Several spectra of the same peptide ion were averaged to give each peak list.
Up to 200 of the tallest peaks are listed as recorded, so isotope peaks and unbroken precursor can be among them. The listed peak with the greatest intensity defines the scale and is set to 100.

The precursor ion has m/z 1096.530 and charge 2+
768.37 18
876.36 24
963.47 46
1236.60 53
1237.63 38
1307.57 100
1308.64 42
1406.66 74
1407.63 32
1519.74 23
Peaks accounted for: {"876.36": "y6", "963.47": "y7 +S", "1236.60": "y9 +SW", "1307.57": "y10 +A", "1406.66": "y11 +V", "1519.74": "y12 +I", "768.37": "b8-H2O", "1237.63": "y9 iso1", "1308.64": "y10 iso1", "1407.63": "y11 iso1"}
First choice: SLSPSNSIVASWSWYSHQR (0.90)
Theoretical neutral mass: 2191.0447 Da
Protein: Phosphoethanolamine transferase EptA (eptA, P30845)
Position in protein: 192-210
Stretches of unproven order: S1-S7, S11-W12, W14-R19

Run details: Source species: Escherichia coli. The experiment used HCD for fragmentation. Fragment m/z values are accurate only to about 0.5.